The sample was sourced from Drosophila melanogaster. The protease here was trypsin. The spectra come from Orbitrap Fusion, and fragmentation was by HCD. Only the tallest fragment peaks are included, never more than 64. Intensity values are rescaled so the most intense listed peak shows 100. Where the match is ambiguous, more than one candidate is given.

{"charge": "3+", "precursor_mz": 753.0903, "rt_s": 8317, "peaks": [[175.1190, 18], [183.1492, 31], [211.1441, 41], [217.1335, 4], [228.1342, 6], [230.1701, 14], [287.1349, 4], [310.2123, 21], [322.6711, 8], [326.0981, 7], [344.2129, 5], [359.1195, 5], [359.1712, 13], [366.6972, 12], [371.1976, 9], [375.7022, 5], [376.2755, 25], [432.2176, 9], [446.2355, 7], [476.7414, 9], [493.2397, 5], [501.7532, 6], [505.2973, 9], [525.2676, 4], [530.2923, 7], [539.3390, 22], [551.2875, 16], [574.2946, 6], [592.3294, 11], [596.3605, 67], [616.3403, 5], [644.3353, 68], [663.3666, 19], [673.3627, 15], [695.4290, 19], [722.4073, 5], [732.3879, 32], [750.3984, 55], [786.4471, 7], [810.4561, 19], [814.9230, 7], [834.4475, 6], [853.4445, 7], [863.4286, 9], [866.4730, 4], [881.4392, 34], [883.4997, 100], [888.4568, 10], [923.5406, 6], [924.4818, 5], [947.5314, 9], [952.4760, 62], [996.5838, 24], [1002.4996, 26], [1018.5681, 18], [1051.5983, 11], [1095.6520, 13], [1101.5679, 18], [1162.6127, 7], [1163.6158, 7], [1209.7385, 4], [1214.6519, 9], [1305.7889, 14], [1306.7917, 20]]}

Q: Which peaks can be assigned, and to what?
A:
m/z 175.1190: y1 +R
m/z 446.2355: y4 +GVD
m/z 574.2946: y5 +Q
m/z 673.3627: y6 +V
m/z 786.4471: y7 +I
m/z 883.4997: y8 +P
m/z 996.5838: y9 +L
m/z 1095.6520: y10 +V
m/z 1305.7889: y12 +PL
m/z 505.2973: b3 +[+229.1629]-FGA
m/z 592.3294: b4 +S
m/z 663.3666: b5 +A
m/z 750.3984: b6 +S
m/z 881.4392: b7 +M
m/z 952.4760: b8 +A
m/z 1162.6127: b10 +PL
m/z 866.4730: y8-NH3
m/z 596.3605: y11-NH3^2
m/z 732.3879: b6-H2O
m/z 863.4286: b7-H2O
m/z 722.4073: a6
m/z 853.4445: a7
m/z 924.4818: a8
m/z 183.1492: int. PL-CO
m/z 211.1441: int. PL
m/z 228.1342: int. VQ
m/z 287.1349: int. GASA
m/z 310.2123: int. PLV
m/z 230.1701: cleaved tag
m/z 1163.6158: b10 M+1
m/z 1306.7917: y12 M+1

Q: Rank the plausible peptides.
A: [+229.1629]-FGASASMAPLVLPIVQGVDR (confident, 99%)

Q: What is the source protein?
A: asparaginase (CG-6428, Q9W4N6), residues 98 to 117.

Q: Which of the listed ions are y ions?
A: y1, y4, y5, y6, y7, y8, y9, y10 and y12.

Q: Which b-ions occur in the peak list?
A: b3, b4, b5, b6, b7, b8 and b10.